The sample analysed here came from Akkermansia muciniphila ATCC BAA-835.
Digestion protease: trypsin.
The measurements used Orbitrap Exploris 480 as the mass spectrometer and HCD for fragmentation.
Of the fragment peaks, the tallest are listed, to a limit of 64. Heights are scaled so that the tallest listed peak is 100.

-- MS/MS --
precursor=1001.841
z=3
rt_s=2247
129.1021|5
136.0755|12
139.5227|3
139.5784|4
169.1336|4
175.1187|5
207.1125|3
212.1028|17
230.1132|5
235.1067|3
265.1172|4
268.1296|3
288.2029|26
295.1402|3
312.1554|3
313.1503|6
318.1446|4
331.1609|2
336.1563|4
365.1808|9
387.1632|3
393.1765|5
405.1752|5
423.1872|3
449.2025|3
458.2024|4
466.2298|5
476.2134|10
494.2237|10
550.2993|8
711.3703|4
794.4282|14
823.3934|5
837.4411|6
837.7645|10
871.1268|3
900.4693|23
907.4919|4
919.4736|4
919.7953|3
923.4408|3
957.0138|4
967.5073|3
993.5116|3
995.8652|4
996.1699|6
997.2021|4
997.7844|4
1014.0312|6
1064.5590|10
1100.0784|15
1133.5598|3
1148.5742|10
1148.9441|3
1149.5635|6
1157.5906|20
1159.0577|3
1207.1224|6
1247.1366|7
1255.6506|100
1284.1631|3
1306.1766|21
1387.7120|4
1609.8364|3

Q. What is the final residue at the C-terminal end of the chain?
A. Arginine, written R.

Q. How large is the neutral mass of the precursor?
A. By the relation M = (m/z − 1.00728) × 3, M is 3002.501 Da.

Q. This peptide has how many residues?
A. The peptide has 28 residues.

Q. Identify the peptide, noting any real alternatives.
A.
1. ASAYTPVDATNIPDGRILPVEGTDFDLR, 0.99

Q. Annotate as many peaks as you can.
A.
| m/z | ion |
|---|---|
| 175.12 | y1 |
| 288.20 | y2 |
| 550.30 | y4 |
| 823.39 | y7 |
| 1148.57 | y10 |
| 794.43 | y14^2 |
| 900.47 | y16^2 |
| 957.01 | y17^2 |
| 1014.03 | y18^2 |
| 1064.56 | y19^2 |
| 1100.08 | y20^2 |
| 1157.59 | y21^2 |
| 1207.12 | y22^2 |
| 1255.65 | y23^2 |
| 1306.18 | y24^2 |
| 1387.71 | y25^2 |
| 230.11 | b3 |
| 393.18 | b4 |
| 494.22 | b5 |
| 1247.14 | y23-17^2 |
| 212.10 | b3-18 |
| 476.21 | b5-18 |
| 919.47 | b18-18^2 |
| 365.18 | a4 |
| 466.23 | a5 |
| 996.17 | precursor-17^3 |
| 207.11 | AY-28 internal |
| 235.11 | AY internal |
| 265.12 | YT internal |
| 312.16 | PVD internal |
| 318.14 | AYT-18 internal |
| 336.16 | AYT internal |
| 423.19 | SAYT internal |
| 136.08 | Imm-Y |

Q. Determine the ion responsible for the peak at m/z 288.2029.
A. What appears at m/z 288.2029 is y2, namely the last 2 residues (LR), charge 1+.

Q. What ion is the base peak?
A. Ion: y23^2. m/z: 1255.6506. Corresponds to the last 23 residues (PVDATNIPDGRILPVEGTDFDLR), charge 2+.